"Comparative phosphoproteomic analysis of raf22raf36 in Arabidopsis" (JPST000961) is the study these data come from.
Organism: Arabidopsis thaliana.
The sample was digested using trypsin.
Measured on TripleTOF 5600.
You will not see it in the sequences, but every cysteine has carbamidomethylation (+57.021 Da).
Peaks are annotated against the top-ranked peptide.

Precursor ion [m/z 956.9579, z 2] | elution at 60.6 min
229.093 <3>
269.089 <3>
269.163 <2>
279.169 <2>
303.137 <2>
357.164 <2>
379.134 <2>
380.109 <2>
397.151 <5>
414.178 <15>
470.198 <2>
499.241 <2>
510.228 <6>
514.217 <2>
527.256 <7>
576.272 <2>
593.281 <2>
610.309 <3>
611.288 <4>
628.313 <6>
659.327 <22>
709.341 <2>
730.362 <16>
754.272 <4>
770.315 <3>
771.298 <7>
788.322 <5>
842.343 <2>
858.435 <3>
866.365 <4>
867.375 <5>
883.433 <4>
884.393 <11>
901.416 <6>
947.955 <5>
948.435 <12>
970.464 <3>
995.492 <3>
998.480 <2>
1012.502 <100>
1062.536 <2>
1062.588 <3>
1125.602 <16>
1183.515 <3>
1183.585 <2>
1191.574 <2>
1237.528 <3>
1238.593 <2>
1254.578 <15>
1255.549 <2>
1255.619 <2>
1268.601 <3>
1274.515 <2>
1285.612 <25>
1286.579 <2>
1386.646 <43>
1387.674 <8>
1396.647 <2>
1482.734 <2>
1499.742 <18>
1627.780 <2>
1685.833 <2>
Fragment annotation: 659.327 [y5]; 730.362 [y6 +A]; 858.435 [y7 +Q]; 1012.502 [y9 +PG]; 1125.602 [y10 +L]; 1285.612 [y11 +C]; 1386.646 [y12 +T]; 1499.742 [y13 +I]; 1627.780 [y14 +Q]; 229.093 [b2 +NN]; 414.178 [b4 +GQ]; 527.256 [b5 +I]; 628.313 [b6 +T]; 788.322 [b7 +C]; 901.416 [b8 +L]; 998.480 [b9 +P]; 1254.578 [b12 +GQA]; 995.492 [y9-NH3]; 1268.601 [y11-NH3]; 1482.734 [y13-NH3]; 269.089 [b3-NH3]; 397.151 [b4-NH3]; 510.228 [b5-NH3]; 611.288 [b6-NH3]; 770.315 [b7-H2O]; 771.298 [b7-NH3]; 884.393 [b8-NH3]; 947.955 [parent-H2O^2]; 948.435 [parent-NH3^2]
Possible sequences: {"NNGQITCLPGQAPCLNR": "very high, 99%"}
Mods: only the fixed ones | Calculated monoisotopic mass: 1911.9043 Da | Precursor mass error: -1.6 ppm | Cleavages seen: 11 of 16 | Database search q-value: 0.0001 | Precursor neutral mass: 1911.901 Da | Stretches of unproven order: P13-R17